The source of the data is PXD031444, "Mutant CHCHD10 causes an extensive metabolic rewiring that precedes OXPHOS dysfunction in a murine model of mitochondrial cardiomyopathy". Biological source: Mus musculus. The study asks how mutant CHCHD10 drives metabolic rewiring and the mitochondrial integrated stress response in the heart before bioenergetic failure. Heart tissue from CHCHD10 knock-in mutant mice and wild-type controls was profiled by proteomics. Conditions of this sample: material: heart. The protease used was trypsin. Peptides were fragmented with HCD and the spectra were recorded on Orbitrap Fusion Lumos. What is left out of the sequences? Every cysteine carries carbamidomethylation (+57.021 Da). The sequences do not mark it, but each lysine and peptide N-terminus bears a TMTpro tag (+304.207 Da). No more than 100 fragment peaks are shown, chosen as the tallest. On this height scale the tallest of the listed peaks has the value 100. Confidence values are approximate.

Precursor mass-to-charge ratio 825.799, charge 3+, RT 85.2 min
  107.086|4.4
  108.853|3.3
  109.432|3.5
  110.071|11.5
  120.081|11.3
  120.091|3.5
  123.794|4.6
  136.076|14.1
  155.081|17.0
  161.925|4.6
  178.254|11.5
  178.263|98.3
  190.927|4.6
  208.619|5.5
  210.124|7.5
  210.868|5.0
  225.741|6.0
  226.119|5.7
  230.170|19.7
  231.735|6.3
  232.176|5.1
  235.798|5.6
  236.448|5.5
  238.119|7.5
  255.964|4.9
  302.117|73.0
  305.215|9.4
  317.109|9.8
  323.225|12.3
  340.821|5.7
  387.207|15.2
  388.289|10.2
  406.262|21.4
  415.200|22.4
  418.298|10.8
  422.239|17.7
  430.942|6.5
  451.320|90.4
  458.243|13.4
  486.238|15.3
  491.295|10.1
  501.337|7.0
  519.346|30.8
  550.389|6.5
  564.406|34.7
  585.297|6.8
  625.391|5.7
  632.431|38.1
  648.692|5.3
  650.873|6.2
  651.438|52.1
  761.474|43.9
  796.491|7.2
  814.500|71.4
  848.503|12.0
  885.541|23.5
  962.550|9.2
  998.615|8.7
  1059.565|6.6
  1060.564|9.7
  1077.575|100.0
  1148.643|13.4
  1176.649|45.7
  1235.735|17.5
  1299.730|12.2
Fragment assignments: 451.320 (y1 +K); 564.406 (y2 +L); 651.438 (y3 +S); 814.500 (y4 +Y); 885.541 (y5 +A); 998.615 (y6 +L); 1299.730 (y9 +PGM[+15.9949]); 406.262 (b1 +T); 519.346 (b2 +I); 632.431 (b3 +L); 761.474 (b4 +E); 848.503 (b5 +S); 962.550 (b6 +N); 1077.575 (b7 +D); 1176.649 (b8 +V); 796.491 (y4-H2O); 491.295 (y6-NH3^2); 1235.735 (y9-CH4SO); 501.337 (b2-H2O); 1059.565 (b7-H2O); 1148.643 (a8); 155.081 (internal PG); 302.117 (internal PGM[+15.9949]); 317.109 (internal SND); 415.200 (internal PGM[+15.9949]L); 486.238 (internal PGM[+15.9949]LA); 136.076 (imm(Y)); 305.215 (tag ion)
ID: TILESNDVPGM[+15.9949]LAYSLK
Est. probability: 0.90
Other contenders: none in contention
Mods: oxidation on M11; Matched intensity: 68%; Protein: 26S proteasome non-ATPase regulatory subunit 1 (Psmd1, Q3TXS7); Location: 166-182; Observed mass: 2474.375 Da